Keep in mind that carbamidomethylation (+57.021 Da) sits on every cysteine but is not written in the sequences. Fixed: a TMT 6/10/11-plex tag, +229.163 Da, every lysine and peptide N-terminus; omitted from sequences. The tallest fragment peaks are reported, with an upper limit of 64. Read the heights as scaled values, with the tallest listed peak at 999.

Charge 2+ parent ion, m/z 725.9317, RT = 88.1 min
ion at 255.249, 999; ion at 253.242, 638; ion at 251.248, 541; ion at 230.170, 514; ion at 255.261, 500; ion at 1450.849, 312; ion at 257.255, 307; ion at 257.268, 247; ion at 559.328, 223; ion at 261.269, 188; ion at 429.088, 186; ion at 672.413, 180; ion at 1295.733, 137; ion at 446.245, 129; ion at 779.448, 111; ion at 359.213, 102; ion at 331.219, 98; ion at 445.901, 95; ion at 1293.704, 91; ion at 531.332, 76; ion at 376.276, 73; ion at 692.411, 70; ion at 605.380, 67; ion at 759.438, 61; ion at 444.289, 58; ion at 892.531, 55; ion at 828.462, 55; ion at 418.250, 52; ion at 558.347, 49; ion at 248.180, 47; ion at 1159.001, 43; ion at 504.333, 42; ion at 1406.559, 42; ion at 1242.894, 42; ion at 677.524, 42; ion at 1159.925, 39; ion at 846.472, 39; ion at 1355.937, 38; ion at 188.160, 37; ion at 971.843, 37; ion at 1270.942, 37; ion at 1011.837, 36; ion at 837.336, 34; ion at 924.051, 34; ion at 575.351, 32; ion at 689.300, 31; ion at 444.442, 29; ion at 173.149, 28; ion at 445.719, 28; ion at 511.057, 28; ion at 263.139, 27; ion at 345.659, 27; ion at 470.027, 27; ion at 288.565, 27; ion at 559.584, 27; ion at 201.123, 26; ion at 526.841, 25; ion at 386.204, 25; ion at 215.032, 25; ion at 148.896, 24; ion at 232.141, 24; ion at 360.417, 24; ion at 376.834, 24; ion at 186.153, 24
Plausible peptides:
#1 ESLLSSTQK: 99%
Modified residues: only the fixed ones
Formula: C57[13C]8H113N13[15N]2O21
Calculated monoisotopic mass: 1449.8445 Da
Precursor mass error: +3.0 ppm
Matched intensity: 31%
Protein match: Cell division cycle 5-like protein (A0A3Q2D2A6)
Location: 661-669
Taxon: Cyprinodon variegatus
Observed mass: 1449.849 Da
Order not shown by the fragments: none
Peak annotations: 376.276 = y(1) | 504.333 = y(2) | 605.380 = y(3) | 692.411 = y(4) | 779.448 = y(5) | 892.531 = y(6) | 359.213 = b(1) | 446.245 = b(2) | 559.328 = b(3) | 672.413 = b(4) | 759.438 = b(5) | 846.472 = b(6) | 828.462 = b(6)-18 | 331.219 = a(1) | 418.250 = a(2) | 531.332 = a(3) | 1450.849 = parent | 230.170 = cleaved tag

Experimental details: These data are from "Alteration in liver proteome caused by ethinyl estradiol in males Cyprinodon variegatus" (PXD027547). Taxon: Cyprinodon variegatus. Recorded for this sample: run type: fraction series; material: liver; sex: male; TMT mix: 5 ethinyl estradiol 100 ng/L pools and 5 solvent control (DMSO) pools; time: 7 days exposure. The protease here was trypsin. Source instrument: LTQ Orbitrap Elite.